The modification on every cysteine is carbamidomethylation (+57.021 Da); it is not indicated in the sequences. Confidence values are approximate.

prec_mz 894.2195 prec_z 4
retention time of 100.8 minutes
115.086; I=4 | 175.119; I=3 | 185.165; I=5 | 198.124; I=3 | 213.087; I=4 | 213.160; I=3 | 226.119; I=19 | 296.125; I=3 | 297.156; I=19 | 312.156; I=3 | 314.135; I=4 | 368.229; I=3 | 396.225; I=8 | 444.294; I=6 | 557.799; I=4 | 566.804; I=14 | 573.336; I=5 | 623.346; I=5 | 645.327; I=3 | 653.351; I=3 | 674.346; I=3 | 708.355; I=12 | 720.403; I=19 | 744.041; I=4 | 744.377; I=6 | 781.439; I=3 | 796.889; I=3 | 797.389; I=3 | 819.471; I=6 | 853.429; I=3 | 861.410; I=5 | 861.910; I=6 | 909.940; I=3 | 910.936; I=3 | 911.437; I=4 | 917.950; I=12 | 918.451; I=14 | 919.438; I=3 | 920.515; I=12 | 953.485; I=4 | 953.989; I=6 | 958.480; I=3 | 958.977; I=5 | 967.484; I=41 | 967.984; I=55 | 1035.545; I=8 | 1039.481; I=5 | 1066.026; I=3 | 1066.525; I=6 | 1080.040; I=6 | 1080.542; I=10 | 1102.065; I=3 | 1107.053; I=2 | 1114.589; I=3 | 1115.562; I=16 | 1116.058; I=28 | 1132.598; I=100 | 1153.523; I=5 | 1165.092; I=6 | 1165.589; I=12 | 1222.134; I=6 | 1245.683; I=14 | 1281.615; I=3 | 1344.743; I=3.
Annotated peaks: 175.119 (y1); 185.165 (a2); 198.124 (PQ-CO internal); 213.087 (PD internal); 213.160 (b2); 226.119 (PQ internal); 296.125 (PDT-H2O internal); 297.156 (PQA internal); 312.156 (PVD internal); 314.135 (PDT internal); 396.225 (VPQA internal); 444.294 (y4); 557.799 (y10-H2O^2+); 566.804 (y10^2+); 573.336 (y5); 623.346 (y11^2+); 645.327 (b17^3+); 653.351 (PVDIEV internal); 720.403 (y6); 744.041 (b20^3+); 744.377 (b20^3+ isotope); 796.889 (b14^2+); 797.389 (b14^2+ isotope); 819.471 (y7); 853.429 (b15^2+); 917.950 (b16^2+); 918.451 (b16^2+ isotope); 920.515 (y8); 958.480 (b17-H2O^2+); 958.977 (b17-NH3^2+); 967.484 (b17^2+); 967.984 (b17^2+ isotope); 1035.545 (y9); 1039.481 (b9); 1080.040 (b19^2+); 1080.542 (b19^2+ isotope); 1107.053 (b20-NH3^2+); 1114.589 (y10-H2O); 1115.562 (b20^2+); 1116.058 (b20^2+ isotope); 1132.598 (y10); 1153.523 (b10); 1165.092 (b21^2+); 1165.589 (b21^2+ isotope); 1245.683 (y11); 1281.615 (b11); 1344.743 (y12)
Assignment: IVCANCHLANKPVDIEVPQAVLPDTVFEAVVR (secure)
Elemental formula: C158H257N43O47S2 | Mass error: +0.2 ppm | Explained intensity: 88% | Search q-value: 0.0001

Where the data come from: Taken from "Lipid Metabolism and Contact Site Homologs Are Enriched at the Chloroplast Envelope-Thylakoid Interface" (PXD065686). This sample is of Lathyrus oleraceus origin. Experimental condition: material: chloroplast membrane fraction; extract: sucrose gradient membrane fraction, in-gel tryptic digest. The enzyme used for digestion was trypsin. Instrument for these spectra: Orbitrap Eclipse.